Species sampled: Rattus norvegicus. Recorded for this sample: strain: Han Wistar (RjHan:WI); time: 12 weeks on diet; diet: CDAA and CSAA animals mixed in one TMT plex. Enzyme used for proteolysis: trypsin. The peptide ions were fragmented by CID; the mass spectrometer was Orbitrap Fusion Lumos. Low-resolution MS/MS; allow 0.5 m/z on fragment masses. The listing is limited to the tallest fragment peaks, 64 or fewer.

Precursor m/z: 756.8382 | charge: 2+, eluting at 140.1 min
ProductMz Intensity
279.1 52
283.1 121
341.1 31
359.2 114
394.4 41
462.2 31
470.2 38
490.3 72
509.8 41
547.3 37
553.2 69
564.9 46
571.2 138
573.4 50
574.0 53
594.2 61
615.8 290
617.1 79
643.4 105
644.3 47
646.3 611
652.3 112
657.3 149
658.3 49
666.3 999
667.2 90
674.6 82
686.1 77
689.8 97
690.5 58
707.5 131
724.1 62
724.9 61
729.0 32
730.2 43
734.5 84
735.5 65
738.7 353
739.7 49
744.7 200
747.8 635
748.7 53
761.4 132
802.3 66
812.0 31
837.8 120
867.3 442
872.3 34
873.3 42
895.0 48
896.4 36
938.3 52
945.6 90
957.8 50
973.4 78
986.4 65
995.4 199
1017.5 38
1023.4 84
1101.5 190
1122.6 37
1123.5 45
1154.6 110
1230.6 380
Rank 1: [TMT6plex]-EMGVDPDQETY, secure, 99%
PTMs: a TMT 6/10/11-plex tag on the N-terminus
Chemical formula: C61[13C]4H98N13[15N]O25S
Monoisotopic mass: 1511.6653 Da
Precursor error: -2.3 ppm
Share of listed intensity explained: 38%
Bonds covered: 8 of 10
Protein match: Leucine-rich PPR motif-containing protein, mitochondrial (Lrpprc, Q5SGE0)
Residues: 466-476
Organism: Rattus norvegicus
Neutral mass: 1511.662 Da
Residues whose order the peaks leave open: P6-D7, T10-Y11
Assigned peaks:
283.1	y2
359.2	b1
462.2	a2
490.3	b2
547.3	b3
646.3	b4
747.8	parent-H2O++
761.4	b5
867.3	y7
973.4	b7
1023.4	y9
1101.5	b8
1154.6	y10
1230.6	b9